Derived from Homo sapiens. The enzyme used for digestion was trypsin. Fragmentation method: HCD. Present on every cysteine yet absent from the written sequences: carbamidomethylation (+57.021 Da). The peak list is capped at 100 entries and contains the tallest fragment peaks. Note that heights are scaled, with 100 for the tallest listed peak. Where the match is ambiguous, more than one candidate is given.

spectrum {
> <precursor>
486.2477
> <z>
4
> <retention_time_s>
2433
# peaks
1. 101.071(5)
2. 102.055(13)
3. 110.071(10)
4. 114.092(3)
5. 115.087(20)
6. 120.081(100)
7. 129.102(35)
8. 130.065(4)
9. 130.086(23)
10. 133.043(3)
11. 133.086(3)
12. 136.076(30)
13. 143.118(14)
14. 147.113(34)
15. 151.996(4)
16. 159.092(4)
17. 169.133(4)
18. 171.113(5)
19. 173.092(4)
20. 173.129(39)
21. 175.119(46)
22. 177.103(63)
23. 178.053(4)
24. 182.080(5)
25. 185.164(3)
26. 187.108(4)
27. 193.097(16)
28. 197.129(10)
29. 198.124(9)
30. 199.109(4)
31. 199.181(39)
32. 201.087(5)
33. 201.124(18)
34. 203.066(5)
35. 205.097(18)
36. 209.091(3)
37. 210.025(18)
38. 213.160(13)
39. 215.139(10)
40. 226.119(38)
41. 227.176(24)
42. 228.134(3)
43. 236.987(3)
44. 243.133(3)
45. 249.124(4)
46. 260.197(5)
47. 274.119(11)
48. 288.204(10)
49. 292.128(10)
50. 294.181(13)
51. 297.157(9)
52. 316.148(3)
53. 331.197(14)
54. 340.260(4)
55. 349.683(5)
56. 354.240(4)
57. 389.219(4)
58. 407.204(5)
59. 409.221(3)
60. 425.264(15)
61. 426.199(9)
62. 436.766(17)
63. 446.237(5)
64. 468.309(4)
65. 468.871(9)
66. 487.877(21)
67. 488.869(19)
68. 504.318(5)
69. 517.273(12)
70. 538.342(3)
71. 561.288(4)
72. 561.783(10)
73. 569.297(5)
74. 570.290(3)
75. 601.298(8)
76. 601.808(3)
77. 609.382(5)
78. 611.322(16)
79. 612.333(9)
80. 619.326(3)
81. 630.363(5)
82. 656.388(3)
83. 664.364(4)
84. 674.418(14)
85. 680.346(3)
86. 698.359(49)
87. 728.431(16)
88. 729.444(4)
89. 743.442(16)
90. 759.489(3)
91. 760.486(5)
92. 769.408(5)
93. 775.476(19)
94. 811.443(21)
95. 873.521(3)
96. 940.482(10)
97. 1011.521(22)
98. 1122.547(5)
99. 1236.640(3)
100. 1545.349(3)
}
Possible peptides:
- GFSLSDVPQAEISGEHLR | near certain
Modified residues: none
Theoretical neutral mass: 1940.9592 Da
Precursor error: +1.3 ppm
Bonds covered: 12 of 17
Source protein: Glypican-1 (GPC1, P35052)
Precursor neutral mass: 1940.962 Da
Marked peaks: 101.071 -> imm(Q), 102.055 -> imm(E), 110.071 -> imm(H), 120.081 -> imm(F), 175.119 -> y1, 177.103 -> a2, 205.097 -> b2, 274.119 -> b3-H2O, 288.204 -> y2, 292.128 -> b3, 297.157 -> y5-H2O²⁺, 316.148 -> int(LSD), 349.683 -> y6²⁺, 425.264 -> y3, 426.199 -> int(PQAE), 561.288 -> y10-H2O²⁺, 561.783 -> y10-NH3²⁺, 570.290 -> y10²⁺, 611.322 -> y5, 680.346 -> y6-H2O, 698.359 -> y6, 811.443 -> y7, 940.482 -> y8, 1011.521 -> y9, 1122.547 -> y10-NH3, 1236.640 -> y11